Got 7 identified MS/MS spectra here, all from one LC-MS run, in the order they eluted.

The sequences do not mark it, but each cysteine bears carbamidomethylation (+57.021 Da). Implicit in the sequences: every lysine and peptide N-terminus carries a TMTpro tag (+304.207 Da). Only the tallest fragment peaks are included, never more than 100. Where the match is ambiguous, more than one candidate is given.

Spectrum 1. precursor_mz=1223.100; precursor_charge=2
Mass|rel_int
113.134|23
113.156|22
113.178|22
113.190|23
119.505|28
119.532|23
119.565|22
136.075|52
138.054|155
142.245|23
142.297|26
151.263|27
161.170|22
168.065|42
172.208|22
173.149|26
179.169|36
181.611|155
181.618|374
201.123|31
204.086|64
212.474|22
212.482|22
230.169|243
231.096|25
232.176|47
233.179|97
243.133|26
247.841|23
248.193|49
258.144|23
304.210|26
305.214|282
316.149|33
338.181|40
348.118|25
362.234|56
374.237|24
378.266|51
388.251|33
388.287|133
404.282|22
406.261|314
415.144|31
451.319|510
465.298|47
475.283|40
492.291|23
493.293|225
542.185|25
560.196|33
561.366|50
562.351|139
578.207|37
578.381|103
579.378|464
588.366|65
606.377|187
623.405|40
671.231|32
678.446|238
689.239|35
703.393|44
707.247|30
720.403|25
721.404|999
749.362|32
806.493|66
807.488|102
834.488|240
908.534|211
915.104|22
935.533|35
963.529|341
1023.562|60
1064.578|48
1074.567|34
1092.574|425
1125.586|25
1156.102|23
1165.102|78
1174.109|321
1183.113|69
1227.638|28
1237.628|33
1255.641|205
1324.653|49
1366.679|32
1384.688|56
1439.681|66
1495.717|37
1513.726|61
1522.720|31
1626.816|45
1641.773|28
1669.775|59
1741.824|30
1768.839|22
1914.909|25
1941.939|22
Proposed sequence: TSLDIEEYS[+79.9663]DTEVQK
P(correct): 99%
Could also be: none in contention
PTMs: phosphorylation on S9
Annotation:
ion	m/z
b4	721.404
y1	451.319
y2	579.378
b7	1092.574
b6	963.529
precursor-H3PO4++	1174.109
b1	406.261
cleaved tag	305.214
b5	834.488
y3	678.446
b2	493.293
y5	908.534
b8	1255.641
b3	606.377
y2-NH3	562.351
a3	578.381
y4	807.488
b10-H3PO4	1439.681
a5	806.493
b3-H2O	588.366
y10-H3PO4	1513.726
y6	1023.562
b12-H3PO4	1669.775
y9-H3PO4	1384.688
immonium Y	136.075
a1	378.266
y2-H2O	561.366
b9-H3PO4	1324.653
a7	1064.578
a2	465.298
y11-H3PO4	1626.816
b4-H2O	703.393
b2-H2O	475.283
a6	935.533
b7-H2O	1074.567
b8-H2O	1237.628
internal SLD	316.149
internal SL	201.123
a8	1227.638
internal IE	243.133
internal TE	231.096
b13-H3PO4	1768.839

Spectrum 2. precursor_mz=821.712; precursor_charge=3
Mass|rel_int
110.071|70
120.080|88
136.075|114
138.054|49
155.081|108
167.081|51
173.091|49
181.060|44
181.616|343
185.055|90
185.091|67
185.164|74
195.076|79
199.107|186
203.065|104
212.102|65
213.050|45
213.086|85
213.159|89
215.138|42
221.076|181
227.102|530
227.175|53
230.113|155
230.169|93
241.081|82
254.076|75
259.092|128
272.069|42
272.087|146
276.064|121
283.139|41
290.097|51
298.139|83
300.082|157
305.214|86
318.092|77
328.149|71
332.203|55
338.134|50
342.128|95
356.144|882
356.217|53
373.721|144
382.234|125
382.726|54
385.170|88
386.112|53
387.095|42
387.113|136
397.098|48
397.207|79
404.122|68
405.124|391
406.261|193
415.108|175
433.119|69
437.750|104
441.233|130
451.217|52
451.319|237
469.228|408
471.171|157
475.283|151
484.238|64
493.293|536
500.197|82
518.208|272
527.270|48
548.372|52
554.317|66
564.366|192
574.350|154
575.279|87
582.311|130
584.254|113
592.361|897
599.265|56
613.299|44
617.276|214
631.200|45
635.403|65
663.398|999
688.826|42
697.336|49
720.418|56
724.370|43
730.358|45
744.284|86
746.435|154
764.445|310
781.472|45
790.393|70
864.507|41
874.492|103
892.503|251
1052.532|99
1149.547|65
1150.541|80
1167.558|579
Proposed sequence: TSVATQCDPEEIIVLS[+79.9663]DSD
P(correct): 85%
Could also be: TSVATQCDPEEIIVLSDS[+79.9663]D (10%)
These differ only in where the modification sits.
PTMs: phosphorylation on S16
Annotation (first sequence):
ion	m/z
b4	663.398
b3	592.361
internal PEE	356.144
b8	1167.558
b2	493.293
internal PE	227.102
internal PEEI	469.228
y4-H3PO4	405.124
b5	764.445
y5-H3PO4	518.208
b6	892.503
y6-H3PO4	617.276
b1	406.261
a3	564.366
internal PE-CO	199.107
y2	221.076
internal DPEE	471.171
internal TQ	230.113
b5-H2O	746.435
b3-H2O	574.350
b2-H2O	475.283
internal PEEII	582.311
internal EE	259.092
internal CD	276.064
internal AT-H2O	155.081
y2-H2O	203.065
b6-H2O	874.492
b7	1052.532
internal DPE	342.128
internal IV	213.159
cleaved tag	305.214
internal DP	213.086
internal EE-H2O	241.081
b8-NH3	1150.541
y3-H2O	318.092
internal IV-CO	185.164
internal QCD	404.122
internal DP-CO	185.091
a4	635.403
b8-H2O	1149.547
internal TQ-H2O	212.102
internal II	227.175
internal EII	356.217
internal PEE-H2O	338.134
internal AT	173.091
y7-H3PO4	730.358
a6	864.507

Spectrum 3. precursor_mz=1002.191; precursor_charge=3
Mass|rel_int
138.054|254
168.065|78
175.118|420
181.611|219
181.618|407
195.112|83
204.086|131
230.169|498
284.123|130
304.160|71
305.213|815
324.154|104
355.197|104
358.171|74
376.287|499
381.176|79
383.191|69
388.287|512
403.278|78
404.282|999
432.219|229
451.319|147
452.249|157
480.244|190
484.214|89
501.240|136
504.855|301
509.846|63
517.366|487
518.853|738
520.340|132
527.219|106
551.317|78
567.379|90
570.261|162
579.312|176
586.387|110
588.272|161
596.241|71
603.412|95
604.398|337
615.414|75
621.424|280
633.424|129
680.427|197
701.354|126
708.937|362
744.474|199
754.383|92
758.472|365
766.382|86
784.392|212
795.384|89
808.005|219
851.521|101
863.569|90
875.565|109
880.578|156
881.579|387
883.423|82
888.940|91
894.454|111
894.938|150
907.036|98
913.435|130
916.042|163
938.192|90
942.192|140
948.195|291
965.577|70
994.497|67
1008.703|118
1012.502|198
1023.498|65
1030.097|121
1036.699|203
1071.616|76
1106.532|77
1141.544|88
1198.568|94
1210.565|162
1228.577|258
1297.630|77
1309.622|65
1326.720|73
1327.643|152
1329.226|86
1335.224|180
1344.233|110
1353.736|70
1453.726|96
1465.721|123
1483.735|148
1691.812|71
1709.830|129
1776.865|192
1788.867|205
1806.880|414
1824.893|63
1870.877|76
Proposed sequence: VLSKPPEGVVSEVEM[+15.9949]LSS[+79.9663]QER
P(correct): 95%
Could also be: none in contention
PTMs: oxidation on M15 and phosphorylation on S18
Annotation:
ion	m/z
b1	404.282
cleaved tag	305.213
b4++	518.853
a1	376.287
b2	517.366
y1	175.118
b9++	758.472
b8++	708.937
b3	604.398
y3	432.219
b10++	808.005
b4	1036.699
b7++	680.427
internal PPEGV	480.244
internal PPEGVV	579.312
b12++	916.042
y5-H3PO4	588.272
y4-H3PO4	501.240
internal PEG	284.123
internal LSK	633.424
y6-H3PO4	701.354
b14++	1030.097
a4	1008.703
b3-H2O	586.387
internal PPE	324.154
b11++	851.521
b12-H2O++	907.036
b5++	567.379
internal PPEG	381.176
y17-H3PO4	1870.877
internal LSK-H2O	615.414
y2	304.160
b13++	965.577
internal PEGV	383.191
b4-H2O++	509.846

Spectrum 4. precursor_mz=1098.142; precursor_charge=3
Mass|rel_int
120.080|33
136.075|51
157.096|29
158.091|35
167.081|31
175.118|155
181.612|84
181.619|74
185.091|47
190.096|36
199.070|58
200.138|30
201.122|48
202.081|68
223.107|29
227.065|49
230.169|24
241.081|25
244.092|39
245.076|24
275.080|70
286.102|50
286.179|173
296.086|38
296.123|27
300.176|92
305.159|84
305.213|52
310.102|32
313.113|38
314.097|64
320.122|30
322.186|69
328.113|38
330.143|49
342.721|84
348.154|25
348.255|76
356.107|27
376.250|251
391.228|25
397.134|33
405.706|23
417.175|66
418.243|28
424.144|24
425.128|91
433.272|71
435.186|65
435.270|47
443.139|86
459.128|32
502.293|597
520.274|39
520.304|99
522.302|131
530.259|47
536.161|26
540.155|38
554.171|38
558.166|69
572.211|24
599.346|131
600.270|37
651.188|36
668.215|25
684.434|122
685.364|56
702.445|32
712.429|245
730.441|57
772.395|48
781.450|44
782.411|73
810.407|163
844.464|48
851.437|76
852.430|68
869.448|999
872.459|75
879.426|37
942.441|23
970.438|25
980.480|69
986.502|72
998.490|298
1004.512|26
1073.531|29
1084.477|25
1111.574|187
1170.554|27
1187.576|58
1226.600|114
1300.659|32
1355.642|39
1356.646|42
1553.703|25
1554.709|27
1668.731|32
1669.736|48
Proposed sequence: AGS[+79.9663]PLCNSNLQDS[+79.9663]EEDIEPSYSLFR
P(correct): 99%
Could also be: none in contention
PTMs: phosphorylation on S3 and phosphorylation on S13
Annotation:
ion	m/z
y7	869.448
b3-H3PO4	502.293
y8	998.490
b1	376.250
b5-H3PO4	712.429
y9	1111.574
b5	810.407
y1	175.118
y4	522.302
b4-H3PO4	599.346
y10	1226.600
y2-NH3	305.159
a1	348.255
y7-H2O	851.437
b6-H3PO4	872.459
a5	782.411
b7-H3PO4	986.502
b2	433.272
internal CN	275.080
y8-H2O	980.480
y2	322.186
internal NS	202.081
y7-NH3	852.430
internal PSYS	435.186
b9-H3PO4	1187.576
y5	685.364
cleaved tag	305.213
immonium Y	136.075
internal PSY-H2O	330.143
internal ED-H2O	227.065
y14-H3PO4 isotope	1669.736
internal SL	201.122
y6	772.395
internal PS	185.091
y3	435.270
y11 isotope	1356.646
internal QD	244.092
y11	1355.642
b3	600.270
y1-NH3	158.091
immonium F	120.080
y14-H3PO4	1668.731
b10-H3PO4	1300.659
internal PS-H2O	167.081
internal PS-CO	157.096
b8-H3PO4	1073.531
y3-NH3	418.243
y13-H3PO4 isotope	1554.709
b6	970.438
y13-H3PO4	1553.703
internal PSY	348.154
b7	1084.477
internal ED	245.076
a6	942.441

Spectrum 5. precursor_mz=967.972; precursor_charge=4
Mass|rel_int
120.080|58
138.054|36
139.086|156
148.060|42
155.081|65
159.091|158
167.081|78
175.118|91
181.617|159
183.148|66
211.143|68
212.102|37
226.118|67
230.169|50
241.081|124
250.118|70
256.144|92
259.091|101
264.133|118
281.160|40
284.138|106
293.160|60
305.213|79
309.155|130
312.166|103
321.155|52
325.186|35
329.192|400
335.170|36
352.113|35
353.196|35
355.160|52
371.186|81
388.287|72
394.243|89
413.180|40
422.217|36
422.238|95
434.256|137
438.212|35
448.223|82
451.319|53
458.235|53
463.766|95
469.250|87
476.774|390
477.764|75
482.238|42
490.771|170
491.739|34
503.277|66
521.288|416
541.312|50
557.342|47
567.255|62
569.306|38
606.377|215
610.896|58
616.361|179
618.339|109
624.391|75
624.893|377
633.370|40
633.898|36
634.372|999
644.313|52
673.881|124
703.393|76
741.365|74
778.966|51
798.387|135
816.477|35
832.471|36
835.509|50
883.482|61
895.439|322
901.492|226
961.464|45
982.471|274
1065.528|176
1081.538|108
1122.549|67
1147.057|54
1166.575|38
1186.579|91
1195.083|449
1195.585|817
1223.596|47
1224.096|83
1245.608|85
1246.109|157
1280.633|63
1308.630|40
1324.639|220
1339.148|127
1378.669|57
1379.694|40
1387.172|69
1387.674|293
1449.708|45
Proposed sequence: ESLPTS[+79.9663]PPWTPGASRPPSSLDGWVSPGPWEPGR
P(correct): 95%
Could also be: none in contention
PTMs: phosphorylation on S6
Annotation:
ion	m/z
b3	634.372
y23++ isotope	1195.585
y23++	1195.083
b2	521.288
y3	329.192
y8	895.439
y9	982.471
b6-H3PO4	901.492
y12	1324.639
a3	606.377
b3-H2O	616.361
immonium W	159.091
y24++ isotope	1246.109
b1	434.256
y7	798.387
y10	1081.538
internal PW	284.138
y3-NH3	312.166
internal PW-CO	256.144
y1	175.118
y23-NH3++	1186.579
internal PGASR	469.250
y24++	1245.608
y8++	448.223
y6++	371.186
cleaved tag	305.213
y6	741.365
y26++	1387.172
internal LP	211.143
internal PGA	226.118
b2-H2O	503.277
internal LP-CO	183.148
internal PG	155.081
internal PGPWE	567.255
y26-NH3++	1378.669
y4	458.235
y5	644.313
internal PPWT	482.238
internal PWE	413.180
b5	832.471
internal PGPW	438.212
y9++	491.739

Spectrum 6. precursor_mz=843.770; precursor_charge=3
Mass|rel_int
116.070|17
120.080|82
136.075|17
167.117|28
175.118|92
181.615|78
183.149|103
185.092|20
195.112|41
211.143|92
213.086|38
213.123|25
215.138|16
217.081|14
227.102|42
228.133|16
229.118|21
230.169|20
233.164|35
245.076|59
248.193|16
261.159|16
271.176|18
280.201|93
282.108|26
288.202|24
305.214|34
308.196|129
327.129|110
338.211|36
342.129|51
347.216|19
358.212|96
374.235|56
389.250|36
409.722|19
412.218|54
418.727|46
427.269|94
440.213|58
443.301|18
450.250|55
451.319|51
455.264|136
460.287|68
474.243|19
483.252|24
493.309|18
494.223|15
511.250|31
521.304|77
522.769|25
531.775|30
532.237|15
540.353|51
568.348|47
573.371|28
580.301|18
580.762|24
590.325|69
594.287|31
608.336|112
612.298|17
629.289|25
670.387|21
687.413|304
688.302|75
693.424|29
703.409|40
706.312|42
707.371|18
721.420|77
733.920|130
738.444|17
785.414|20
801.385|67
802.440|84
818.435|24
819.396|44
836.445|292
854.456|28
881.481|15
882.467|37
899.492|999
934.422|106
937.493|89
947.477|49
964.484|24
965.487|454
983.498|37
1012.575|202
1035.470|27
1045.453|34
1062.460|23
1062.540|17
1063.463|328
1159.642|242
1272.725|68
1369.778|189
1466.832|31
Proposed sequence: S[+79.9663]FSLDEPPLFIPDNIATIR
P(correct): 99%
Could also be: none in contention
PTMs: phosphorylation on S1
Annotation:
ion	m/z
y8	899.492
b6-H3PO4	965.487
b6	1063.463
y6	687.413
b5-H3PO4	836.445
y10	1159.642
y9	1012.575
y12	1369.778
internal PPLF	455.264
y13++	733.920
internal PPL	308.196
b3-H3PO4	608.336
internal PDN	327.129
b5	934.422
internal PL-CO	183.149
internal PLF	358.212
y1	175.118
internal PL	211.143
y7	802.440
immonium F	120.080
b2-H3PO4	521.304
b4-H3PO4	721.420
b3-H2O	688.302
y11	1272.725
y4	460.287
b4-H2O	801.385
internal DE	245.076
internal IPDN	440.213
y8++	450.250
internal DEP	342.129
internal PPLFI	568.348
b4	819.396
b3	706.312
internal EP	227.102
internal PP	195.112
internal PD	213.086
y8-NH3	882.467
y3	389.250
internal LF-CO	233.164
cleaved tag	305.214
b6-H2O	1045.453
internal PDNIA	511.250
y13	1466.832
y5	573.371
internal PP-CO	167.117
a6	1035.470
y2	288.202
y6-NH3	670.387
internal LD	229.118
internal PD-CO	185.092
y7-NH3	785.414
y2-NH3	271.176
b7-H3PO4	1062.540
internal PDNIAT	612.298
internal TI	215.138
internal NI	228.133
internal LF	261.159
y8-H2O	881.481
internal DE-CO	217.081

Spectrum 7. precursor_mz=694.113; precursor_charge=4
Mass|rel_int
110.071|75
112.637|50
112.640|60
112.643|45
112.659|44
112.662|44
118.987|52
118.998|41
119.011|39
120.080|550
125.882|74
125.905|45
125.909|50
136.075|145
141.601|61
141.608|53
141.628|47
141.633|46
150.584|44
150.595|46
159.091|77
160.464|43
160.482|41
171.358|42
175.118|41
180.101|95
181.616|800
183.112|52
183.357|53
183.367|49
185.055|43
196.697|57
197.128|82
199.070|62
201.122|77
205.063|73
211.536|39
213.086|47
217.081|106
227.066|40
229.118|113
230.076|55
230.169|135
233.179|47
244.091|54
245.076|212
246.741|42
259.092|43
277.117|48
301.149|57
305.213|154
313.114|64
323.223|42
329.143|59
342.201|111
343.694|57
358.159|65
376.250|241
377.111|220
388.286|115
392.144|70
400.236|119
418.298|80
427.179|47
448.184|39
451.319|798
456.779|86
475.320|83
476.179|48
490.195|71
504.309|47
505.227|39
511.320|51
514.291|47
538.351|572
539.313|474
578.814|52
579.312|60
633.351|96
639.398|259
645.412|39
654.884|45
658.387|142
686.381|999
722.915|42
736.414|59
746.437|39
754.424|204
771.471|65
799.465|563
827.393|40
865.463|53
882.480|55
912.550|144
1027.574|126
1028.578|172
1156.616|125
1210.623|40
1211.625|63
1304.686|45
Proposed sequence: AYFILDEFLM[+15.9949]GGDVQDTSK
P(correct): 99%
Could also be: none in contention
PTMs: oxidation on M10
Annotation:
ion	m/z
b3	686.381
y1	451.319
y2	538.351
b4	799.465
immonium F	120.080
b2	539.313
y3	639.398
b1	376.250
internal M[+15.9949]GGD	377.111
internal DE	245.076
y4	754.424
cleaved tag	305.213
immonium Y	136.075
b5	912.550
a3	658.387
b6	1027.574
b7	1156.616
internal LD	229.118
internal ILD	342.201
internal DT	217.081
internal LD-CO	201.122
internal M[+15.9949]G	205.063
internal DEF	392.144
internal LDE	358.159
a4	771.471
internal DT-H2O	199.070
internal GGDV	329.143
y4-H2O	736.414
internal GGD	230.076
y5	882.480
internal QD	244.091
y5-NH3	865.463
a2	511.320
internal EF	277.117
internal DE-H2O	227.066
y9	1210.623
internal LDEF	505.227

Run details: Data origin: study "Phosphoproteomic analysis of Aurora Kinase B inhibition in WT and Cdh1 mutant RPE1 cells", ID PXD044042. Species: Homo sapiens. Sample conditions: strain: RPE1; material: cells; tmt mix: wild type and Cdh1 mutant, barasertib and untreated. Proteins were cut into peptides with trypsin. The peptide ions were fragmented by HCD; the mass spectrometer was Orbitrap Eclipse.